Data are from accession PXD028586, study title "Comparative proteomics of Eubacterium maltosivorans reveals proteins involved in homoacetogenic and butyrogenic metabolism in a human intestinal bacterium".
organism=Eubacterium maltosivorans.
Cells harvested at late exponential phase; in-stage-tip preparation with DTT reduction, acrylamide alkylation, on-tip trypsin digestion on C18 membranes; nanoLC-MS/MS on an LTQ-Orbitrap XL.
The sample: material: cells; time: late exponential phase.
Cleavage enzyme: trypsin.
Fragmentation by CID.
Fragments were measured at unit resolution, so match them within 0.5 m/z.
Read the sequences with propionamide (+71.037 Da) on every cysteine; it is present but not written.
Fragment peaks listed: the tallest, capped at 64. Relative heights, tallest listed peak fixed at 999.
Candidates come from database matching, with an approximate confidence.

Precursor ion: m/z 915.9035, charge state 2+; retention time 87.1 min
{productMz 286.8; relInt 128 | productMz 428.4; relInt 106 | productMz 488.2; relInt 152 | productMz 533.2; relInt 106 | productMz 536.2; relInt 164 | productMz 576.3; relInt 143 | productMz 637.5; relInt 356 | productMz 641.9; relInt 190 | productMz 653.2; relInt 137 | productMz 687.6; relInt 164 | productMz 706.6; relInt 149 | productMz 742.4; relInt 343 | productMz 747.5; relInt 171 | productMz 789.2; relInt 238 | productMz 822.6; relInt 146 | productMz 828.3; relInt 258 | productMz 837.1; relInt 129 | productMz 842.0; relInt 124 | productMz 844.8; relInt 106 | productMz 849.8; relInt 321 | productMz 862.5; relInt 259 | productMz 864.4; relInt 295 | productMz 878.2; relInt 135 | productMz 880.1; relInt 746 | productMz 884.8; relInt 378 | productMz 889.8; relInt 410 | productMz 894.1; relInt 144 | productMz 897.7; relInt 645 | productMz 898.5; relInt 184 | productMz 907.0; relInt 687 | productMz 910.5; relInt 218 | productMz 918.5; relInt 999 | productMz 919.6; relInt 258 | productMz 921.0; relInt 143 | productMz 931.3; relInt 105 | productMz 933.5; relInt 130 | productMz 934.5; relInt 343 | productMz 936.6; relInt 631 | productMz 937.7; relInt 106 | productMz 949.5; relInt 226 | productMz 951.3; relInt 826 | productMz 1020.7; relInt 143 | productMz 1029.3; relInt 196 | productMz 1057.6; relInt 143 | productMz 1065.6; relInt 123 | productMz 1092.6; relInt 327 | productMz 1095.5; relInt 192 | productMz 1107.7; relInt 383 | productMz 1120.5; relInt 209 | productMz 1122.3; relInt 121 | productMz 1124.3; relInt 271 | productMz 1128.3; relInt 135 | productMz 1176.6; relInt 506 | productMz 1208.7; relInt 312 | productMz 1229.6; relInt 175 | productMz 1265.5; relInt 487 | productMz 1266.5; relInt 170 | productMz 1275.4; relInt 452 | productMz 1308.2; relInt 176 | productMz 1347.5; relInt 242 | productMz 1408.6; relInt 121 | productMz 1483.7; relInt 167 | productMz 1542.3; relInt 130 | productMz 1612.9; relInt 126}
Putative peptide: SMEFAGTGVSNLTMDDR
Confidence in the match: 0.99
Calculated mass: 1829.7924 Da | Bonds covered: 9 of 16 | Protein: 3-isopropylmalate dehydratase large subunit (leuC, A0A4P9C8D6) | Residues: 195-211 | Organism: Eubacterium maltosivorans | Observed mass: 1829.792 Da | Order not fixed by the main ion series: S1-M2, F4-A5, G8-V9, N11-L12, M14-R17
Fragment annotation: {"536.2": "y4", "637.5": "y5", "742.4": "y14^2", "862.5": "b9-H2O", "864.4": "y7", "907.0": "p-H2O^2", "933.5": "y8-H2O", "949.5": "b10-H2O", "951.3": "y8", "1107.7": "y10", "1176.6": "b12-H2O", "1208.7": "y11", "1265.5": "y12", "1266.5": "y12 isotope", "1408.6": "b14-H2O", "1483.7": "y14", "1612.9": "y15"}